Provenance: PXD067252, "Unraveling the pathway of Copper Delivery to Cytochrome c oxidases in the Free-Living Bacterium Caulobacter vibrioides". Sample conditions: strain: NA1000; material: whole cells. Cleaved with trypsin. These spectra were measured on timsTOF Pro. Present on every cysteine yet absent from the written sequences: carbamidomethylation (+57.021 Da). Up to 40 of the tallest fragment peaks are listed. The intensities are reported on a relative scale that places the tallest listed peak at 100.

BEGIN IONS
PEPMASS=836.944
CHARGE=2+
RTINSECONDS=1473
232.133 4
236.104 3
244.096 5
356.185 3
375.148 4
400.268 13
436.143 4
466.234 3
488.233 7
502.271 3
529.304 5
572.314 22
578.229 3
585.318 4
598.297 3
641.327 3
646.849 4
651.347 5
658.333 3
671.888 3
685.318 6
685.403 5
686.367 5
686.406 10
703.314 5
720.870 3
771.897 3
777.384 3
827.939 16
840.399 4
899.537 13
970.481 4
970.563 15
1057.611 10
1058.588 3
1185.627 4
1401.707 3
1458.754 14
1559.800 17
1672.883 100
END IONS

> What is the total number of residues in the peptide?
16 residues in total.

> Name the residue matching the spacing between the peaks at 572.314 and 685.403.
Measured gap 113.089 versus residue mass 113.084: a match to leucine or isoleucine (L/I).

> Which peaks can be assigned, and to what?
{"1672.883": "precursor", "572.314": "y5", "1559.800": "y15", "827.939": "precursor-H2O^2", "970.563": "y9", "1458.754": "y14", "899.537": "y8", "400.268": "y3", "1057.611": "y10", "488.233": "b5", "685.318": "b7-H2O", "703.314": "b7", "529.304": "y10^2", "686.367": "y13^2", "685.403": "y6", "970.481": "b10-H2O", "771.897": "y15-NH3^2", "720.870": "y14-H2O^2", "1401.707": "b14"}

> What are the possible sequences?
#1 ITSADQSATLIGN(deam)KPR, probability 0.98